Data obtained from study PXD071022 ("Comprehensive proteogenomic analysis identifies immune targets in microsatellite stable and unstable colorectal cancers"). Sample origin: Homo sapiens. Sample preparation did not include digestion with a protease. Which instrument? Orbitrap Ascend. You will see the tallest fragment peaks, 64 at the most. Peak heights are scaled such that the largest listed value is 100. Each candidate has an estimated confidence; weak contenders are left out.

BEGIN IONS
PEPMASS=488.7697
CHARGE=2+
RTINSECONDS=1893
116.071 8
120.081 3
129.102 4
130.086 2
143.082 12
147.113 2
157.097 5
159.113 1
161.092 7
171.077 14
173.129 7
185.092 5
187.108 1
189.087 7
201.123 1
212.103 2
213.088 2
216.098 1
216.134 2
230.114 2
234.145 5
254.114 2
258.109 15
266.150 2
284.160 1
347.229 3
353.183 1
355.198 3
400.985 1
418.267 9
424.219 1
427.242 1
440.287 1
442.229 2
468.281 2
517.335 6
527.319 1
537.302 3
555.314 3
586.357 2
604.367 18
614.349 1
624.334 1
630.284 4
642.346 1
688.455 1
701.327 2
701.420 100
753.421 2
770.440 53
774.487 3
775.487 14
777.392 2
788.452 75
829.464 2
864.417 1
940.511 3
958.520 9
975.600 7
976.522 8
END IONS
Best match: STSPSVALSK 0.99
Modified residues: none
Mass error: +1.2 ppm
Share of listed intensity explained: 77%
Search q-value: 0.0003
Marked peaks: y1 (147.113); y2 (234.145); y3 (347.229); y4 (418.267); y5 (517.335); y6 (604.367); y7 (701.420); y8 (788.452); b2 (189.087); y1-H2O (129.102); y1-NH3 (130.086); y2-H2O (216.134); y6-H2O (586.357); y8-H2O (770.440); b2-H2O (171.077); b3-H2O (258.109); a2 (161.092); int SP-CO (157.097); int SV-CO (159.113); int LS-CO (173.129); int SP (185.092); int SV (187.108); int LS (201.123); int PSV-H2O (266.150); int PSV (284.160); int PSVA (355.198); int PSVAL (468.281); int PSVALS (555.314)